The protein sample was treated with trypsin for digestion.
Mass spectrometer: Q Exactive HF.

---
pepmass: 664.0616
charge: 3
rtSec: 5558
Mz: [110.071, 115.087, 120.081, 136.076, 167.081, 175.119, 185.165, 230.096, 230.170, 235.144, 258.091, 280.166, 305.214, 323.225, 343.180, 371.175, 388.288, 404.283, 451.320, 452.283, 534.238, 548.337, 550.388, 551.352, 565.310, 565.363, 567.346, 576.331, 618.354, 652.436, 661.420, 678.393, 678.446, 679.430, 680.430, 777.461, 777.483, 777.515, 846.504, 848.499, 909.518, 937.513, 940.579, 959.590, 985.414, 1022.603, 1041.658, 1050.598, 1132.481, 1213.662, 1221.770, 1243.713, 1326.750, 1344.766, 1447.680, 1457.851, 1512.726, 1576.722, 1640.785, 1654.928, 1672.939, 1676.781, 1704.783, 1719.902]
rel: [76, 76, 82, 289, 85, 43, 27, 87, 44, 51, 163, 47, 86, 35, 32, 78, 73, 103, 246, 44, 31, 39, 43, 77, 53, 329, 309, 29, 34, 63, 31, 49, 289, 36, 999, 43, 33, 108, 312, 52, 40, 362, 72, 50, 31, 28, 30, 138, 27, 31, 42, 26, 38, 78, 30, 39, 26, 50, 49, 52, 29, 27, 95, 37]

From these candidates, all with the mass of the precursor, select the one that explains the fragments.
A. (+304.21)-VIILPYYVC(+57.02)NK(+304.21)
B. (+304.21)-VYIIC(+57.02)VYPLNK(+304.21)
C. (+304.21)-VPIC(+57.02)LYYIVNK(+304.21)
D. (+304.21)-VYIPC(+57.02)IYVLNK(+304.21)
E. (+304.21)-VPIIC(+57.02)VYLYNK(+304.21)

Candidate D. Matched b and y ions by option: 3 for A, 6 for B, 8 for C, 12 for D and 3 for E.

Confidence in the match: almost certain
Interpreted peaks: immonium Y = 136.076; int. PC(+57.02)-CO = 230.096; int. PC(+57.02) = 258.091; tag ion = 305.214; int. IPC(+57.02) = 371.175; b(1) = 404.283; y(1) = 451.320; int. YIPC(+57.02) = 534.238; y(2)-NH3 = 548.337; y(2) = 565.363; b(2) = 567.346; a(3) = 652.436; y(3)-NH3 = 661.420; y(3) = 678.446; b(3) = 680.430; b(4) = 777.483; y(4) = 777.515; a(5) = 909.518; b(5) = 937.513; y(5) = 940.579; a(6) = 1022.603; b(6) = 1050.598; b(7) = 1213.662